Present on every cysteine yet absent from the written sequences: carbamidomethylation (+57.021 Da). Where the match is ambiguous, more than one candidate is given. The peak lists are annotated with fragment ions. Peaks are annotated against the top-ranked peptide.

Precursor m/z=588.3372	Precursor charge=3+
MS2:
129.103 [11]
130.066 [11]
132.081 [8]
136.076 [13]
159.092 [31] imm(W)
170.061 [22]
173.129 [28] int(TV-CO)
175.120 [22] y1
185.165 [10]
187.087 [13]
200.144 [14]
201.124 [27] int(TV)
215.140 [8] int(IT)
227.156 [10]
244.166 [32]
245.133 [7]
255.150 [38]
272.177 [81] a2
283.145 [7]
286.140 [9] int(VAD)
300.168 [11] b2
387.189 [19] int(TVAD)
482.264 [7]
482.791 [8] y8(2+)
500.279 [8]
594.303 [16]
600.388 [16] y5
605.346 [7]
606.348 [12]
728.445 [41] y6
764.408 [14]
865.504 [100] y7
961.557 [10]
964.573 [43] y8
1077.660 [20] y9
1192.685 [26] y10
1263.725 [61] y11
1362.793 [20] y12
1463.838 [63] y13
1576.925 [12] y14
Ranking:
1) WITVADIVHQQALLR 99%
Elemental formula: C81H131N23O21 | Calculated monoisotopic mass: 1761.9890 Da | Mass error: +0.4 ppm | Backbone bonds with an ion: 11 of 14 | Neutral mass: 1761.990 Da | Order not fixed by the main ion series: Q11-L14

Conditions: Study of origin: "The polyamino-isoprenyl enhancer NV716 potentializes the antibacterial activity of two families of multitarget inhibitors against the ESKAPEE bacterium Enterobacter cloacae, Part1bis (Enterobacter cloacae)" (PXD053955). Sample: Enterobacter cloacae. Experimental condition: strain: ATCC 23355; material: cell lysate; extract: streptavidin enrichment of click-labelled proteins. Cleaved with trypsin. Measured on Q Exactive Plus. Processing: isotope clusters collapsed and converted to charge 1; other peaks left as measured.